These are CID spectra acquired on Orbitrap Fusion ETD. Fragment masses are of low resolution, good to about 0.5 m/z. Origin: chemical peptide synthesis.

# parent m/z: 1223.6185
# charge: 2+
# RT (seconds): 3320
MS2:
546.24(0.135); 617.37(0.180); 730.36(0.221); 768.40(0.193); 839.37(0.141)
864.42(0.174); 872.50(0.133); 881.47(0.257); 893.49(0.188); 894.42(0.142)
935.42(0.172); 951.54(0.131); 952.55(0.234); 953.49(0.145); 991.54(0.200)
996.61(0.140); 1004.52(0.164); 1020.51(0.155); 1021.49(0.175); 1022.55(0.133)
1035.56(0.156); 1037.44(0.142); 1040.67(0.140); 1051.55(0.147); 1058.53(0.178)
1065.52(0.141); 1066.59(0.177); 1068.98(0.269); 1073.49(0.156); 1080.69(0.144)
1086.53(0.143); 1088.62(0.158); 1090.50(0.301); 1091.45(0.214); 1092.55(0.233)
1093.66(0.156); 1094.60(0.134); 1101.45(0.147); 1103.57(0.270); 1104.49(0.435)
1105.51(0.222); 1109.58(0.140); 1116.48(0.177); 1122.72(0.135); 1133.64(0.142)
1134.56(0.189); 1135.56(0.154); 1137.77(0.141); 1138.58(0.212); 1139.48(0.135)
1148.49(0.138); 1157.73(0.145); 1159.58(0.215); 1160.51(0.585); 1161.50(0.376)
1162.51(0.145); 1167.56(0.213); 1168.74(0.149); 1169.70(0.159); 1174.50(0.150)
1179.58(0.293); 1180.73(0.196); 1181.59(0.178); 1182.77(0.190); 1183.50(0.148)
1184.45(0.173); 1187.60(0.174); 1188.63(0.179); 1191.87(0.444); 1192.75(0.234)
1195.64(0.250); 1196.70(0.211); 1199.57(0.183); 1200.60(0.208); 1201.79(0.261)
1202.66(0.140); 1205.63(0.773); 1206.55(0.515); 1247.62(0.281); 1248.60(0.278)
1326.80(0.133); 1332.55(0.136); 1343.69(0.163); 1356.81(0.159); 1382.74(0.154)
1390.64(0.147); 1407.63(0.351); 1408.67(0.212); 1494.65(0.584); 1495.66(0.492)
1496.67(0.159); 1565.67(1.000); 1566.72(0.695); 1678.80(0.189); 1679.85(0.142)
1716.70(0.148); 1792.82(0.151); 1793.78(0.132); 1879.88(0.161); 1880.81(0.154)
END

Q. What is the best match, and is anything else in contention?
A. LPVWASNIASC[Carbamidomethyl]SGPLYLAAVYGH (prob. 99%)

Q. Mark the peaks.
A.
y5: 546.24
y6: 617.37
y7: 730.36
b7: 768.40
b8-17: 864.42
b8: 881.47
y8: 893.49
b9-17: 935.42
b9: 952.55
b9 M+1: 953.49
b10-18: 1021.49
y20^2: 1068.98
y10: 1103.57
y11: 1160.51
y11 M+1: 1161.50
b11: 1199.57
y12: 1247.62
y12 M+1: 1248.60
b13: 1343.69
y13: 1407.63
y13 M+1: 1408.67
y14: 1494.65
y14 M+1: 1495.66
y15: 1565.67
y15 M+1: 1566.72
y16: 1678.80
y16 M+1: 1679.85
y17: 1792.82
y17 M+1: 1793.78
y18: 1879.88
y18 M+1: 1880.81